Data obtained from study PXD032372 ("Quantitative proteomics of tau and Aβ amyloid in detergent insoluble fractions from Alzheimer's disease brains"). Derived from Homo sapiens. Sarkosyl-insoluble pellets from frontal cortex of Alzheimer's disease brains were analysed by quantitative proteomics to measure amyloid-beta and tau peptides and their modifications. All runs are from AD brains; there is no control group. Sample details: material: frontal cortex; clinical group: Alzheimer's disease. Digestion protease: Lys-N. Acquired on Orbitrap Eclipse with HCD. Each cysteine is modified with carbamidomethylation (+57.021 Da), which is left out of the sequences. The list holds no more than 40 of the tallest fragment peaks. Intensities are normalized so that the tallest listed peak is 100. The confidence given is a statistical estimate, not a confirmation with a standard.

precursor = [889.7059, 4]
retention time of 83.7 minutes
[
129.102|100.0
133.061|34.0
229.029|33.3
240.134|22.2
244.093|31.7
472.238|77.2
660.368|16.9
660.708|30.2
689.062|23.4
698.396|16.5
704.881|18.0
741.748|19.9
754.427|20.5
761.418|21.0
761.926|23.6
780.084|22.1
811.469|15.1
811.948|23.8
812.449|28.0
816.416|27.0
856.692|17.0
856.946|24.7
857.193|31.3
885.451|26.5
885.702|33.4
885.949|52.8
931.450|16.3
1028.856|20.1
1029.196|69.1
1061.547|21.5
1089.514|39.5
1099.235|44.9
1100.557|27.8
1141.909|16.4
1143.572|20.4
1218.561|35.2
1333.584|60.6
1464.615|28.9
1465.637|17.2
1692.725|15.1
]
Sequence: KEVDPQGQRTIGVITKLDLMDEGTDARDVLEN, fairly confident, 90%
Mods: none
Theoretical neutral mass: 3554.7886 Da
Share of listed intensity explained: 68%
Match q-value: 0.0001
From protein: Dynamin-1 (DNM1, Q05193)
Precursor neutral mass: 3554.794 Da
Fragment matches: b4 (472.238) | y28^3+i (1029.196) | y12 (1333.584) | p-NH3^4+2i (885.949) | y10 (1089.514) | y11 (1218.561) | y1 (133.061) | p-NH3^4+i (885.702) | y2-H2O (244.093) | b18^3+i (660.708) | y13 (1464.615) | b15^2+i (812.449) | y7 (816.416) | p-NH3^4 (885.451) | b15^2 (811.948) | b14^2+i (761.926) | b2-H2O (240.134) | b21^3 (780.084) | b14^2 (761.418) | y21-H2O^2 (1143.572) | y28^3 (1028.856) | b20^3 (741.748) | b13^2 (704.881) | b18^3 (660.368) | b31^3 (1141.909) | y8 (931.450) | y15 (1692.725)